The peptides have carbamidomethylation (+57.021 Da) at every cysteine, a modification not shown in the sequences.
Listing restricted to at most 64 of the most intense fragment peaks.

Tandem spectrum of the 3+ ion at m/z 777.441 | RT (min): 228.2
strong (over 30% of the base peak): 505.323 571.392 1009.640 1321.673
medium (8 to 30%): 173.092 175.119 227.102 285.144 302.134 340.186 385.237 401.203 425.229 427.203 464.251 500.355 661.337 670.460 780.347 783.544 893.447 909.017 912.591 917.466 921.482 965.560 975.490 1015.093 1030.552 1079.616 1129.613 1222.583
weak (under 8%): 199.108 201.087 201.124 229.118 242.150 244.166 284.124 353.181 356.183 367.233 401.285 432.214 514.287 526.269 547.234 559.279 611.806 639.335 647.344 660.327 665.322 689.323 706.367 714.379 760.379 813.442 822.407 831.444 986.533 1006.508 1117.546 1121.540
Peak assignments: 173.092 = b2, 175.119 = y1, 199.108 = PE-CO internal, 201.087 = AE internal, 201.124 = LS internal, 227.102 = PE internal, 229.118 = EV internal, 242.150 = QL internal, 284.124 = b3-H2O, 302.134 = b3, 340.186 = PEL internal, 401.203 = b4, 401.285 = y3, 500.355 = y4, 505.323 = y9²⁺, 514.287 = b5, 571.392 = y5, 611.806 = b11²⁺, 661.337 = b12²⁺, 670.460 = y6, 783.544 = y7, 909.017 = y16²⁺, 912.591 = y8, 965.560 = y17²⁺, 1009.640 = y9, 1015.093 = y18²⁺, 1079.616 = y19²⁺, 1321.673 = b12
Proposed sequence: TAEVLEQLSHNVPELVAVLLR - 99%
Formula: C104H176N28O32; Theoretical neutral mass: 2329.3005 Da; Cleavages seen: 13 of 20; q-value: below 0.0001; Order not shown by the fragments: T1-A2, E6-N11

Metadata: Protease for the digest: trypsin. Note that the data were acquired on Q Exactive with HCD fragmentation.